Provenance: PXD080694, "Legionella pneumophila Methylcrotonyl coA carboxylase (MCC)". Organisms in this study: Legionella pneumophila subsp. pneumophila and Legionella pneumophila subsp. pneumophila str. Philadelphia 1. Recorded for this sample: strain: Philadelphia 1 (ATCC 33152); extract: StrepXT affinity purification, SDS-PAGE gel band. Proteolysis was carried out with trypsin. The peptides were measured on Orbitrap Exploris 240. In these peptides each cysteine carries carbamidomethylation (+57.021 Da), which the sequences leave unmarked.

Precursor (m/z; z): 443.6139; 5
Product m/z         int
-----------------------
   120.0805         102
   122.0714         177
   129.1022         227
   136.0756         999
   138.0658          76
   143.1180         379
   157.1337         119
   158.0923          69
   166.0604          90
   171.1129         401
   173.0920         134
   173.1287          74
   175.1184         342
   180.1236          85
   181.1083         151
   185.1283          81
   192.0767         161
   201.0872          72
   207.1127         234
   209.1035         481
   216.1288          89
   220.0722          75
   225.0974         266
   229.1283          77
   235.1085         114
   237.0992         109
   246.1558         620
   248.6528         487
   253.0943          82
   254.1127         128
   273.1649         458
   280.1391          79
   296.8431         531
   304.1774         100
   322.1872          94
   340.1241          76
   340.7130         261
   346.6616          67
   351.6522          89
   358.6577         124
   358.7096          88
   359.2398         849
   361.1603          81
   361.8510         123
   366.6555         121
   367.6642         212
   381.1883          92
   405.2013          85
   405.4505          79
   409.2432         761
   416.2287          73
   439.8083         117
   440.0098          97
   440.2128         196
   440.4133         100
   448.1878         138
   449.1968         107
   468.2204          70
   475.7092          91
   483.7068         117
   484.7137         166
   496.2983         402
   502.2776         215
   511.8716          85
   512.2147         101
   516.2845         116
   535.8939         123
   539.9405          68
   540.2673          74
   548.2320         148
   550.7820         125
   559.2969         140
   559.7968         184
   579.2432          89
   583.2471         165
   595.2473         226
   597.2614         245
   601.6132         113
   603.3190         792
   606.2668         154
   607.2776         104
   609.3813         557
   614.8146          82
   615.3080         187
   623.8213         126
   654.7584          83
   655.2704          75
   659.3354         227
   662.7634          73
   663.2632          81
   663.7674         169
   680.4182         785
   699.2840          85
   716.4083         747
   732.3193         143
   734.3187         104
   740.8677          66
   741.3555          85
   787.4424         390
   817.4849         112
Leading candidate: not identified